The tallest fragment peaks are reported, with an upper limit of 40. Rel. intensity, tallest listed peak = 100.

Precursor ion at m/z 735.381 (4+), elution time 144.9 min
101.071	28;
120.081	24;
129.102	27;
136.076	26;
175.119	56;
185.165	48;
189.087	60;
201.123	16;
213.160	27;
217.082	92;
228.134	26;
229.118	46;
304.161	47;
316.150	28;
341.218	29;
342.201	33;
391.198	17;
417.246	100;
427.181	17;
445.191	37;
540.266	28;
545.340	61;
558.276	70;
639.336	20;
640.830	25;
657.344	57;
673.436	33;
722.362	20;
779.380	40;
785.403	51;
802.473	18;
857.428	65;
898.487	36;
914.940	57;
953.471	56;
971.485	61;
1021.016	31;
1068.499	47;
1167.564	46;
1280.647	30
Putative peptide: SEVELVQIVIDGVNYLVDC(triox)EKKLER
Est. probability: 0.90
Theoretical neutral mass: 2937.5005 Da | Share of listed intensity explained: 97% | Bond coverage: 22 of 24 | Measured neutral mass: 2937.495 Da | Order taken from the database: S1-E2, G12-V13
Identified fragments: 101.071: immonium Q; 136.076: immonium Y; 175.119: y1; 185.165: int(LV-CO); 189.087: a2; 201.123: int(EV-CO); 213.160: int(LV); 217.082: b2; 228.134: int(VQ); 229.118: int(EV); 304.161: y2; 316.150: b3; 341.218: int(LVQ); 342.201: int(VEL); 391.198: int(NYL); 417.246: y3; 427.181: b4-H2O; 445.191: b4; 540.266: b5-H2O; 545.340: y4; 558.276: b5; 639.336: b6-H2O; 640.830: y10++; 657.344: b6; 673.436: y5; 722.362: y11++; 779.380: y12++; 785.403: b7; 802.473: y6; 857.428: y14++; 898.487: b8; 914.940: y15++; 953.471: y7; 971.485: y16++; 1021.016: y17++; 1068.499: y8; 1167.564: y9; 1280.647: y10

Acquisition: The sample material stems from Mus musculus. Sample details: genotype: wild type; material: heart; extract: integral membrane fraction (carbonate-extracted); time: adult. The sample was digested using trypsin.